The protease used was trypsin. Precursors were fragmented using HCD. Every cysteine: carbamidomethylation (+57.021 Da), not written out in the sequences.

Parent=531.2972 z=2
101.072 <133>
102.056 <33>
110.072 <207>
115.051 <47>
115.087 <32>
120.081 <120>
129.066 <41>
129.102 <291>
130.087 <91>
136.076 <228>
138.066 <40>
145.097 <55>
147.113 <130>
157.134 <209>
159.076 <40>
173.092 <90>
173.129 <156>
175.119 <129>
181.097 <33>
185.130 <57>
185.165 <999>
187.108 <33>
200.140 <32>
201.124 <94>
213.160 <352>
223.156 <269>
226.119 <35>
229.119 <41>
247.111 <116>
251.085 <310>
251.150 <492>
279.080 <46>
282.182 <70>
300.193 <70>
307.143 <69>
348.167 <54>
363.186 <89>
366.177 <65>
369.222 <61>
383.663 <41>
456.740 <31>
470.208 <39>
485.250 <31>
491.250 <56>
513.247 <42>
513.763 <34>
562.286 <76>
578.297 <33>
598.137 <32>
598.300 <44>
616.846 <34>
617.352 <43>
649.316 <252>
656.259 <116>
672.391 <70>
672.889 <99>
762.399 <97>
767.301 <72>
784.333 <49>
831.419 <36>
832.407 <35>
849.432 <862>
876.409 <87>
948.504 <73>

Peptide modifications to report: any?
No reportable modification.

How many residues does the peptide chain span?
The peptide is 10 residues long.

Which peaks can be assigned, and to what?
y1 at 147.113, y3 at 363.186, y4 at 491.250, y5 at 562.286, y6 at 649.316, y7 at 762.399, y8 at 849.432, y9 at 948.504, b2 at 213.160, b3 at 300.193, y1-H2O at 129.102, y1-NH3 at 130.087, y8-H2O at 831.419, y8-NH3 at 832.407, b3-H2O at 282.182, a2 at 185.165, internal SA at 159.076, internal SL-CO at 173.129, internal VS at 187.108, internal SL at 201.124, imm. Q at 101.072, imm. E at 102.056

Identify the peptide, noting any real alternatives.
LVSLSAQSEK
Probability correct: 99%

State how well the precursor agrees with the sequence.
The mass error is +3.2 ppm, as the calculated m/z is 531.2955.

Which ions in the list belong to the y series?
y1, y3, y4, y5, y6, y7, y8 and y9.

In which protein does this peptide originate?
Kinesin-like protein KIF7 (KIF7, Q2M1P5), residues 810 to 819.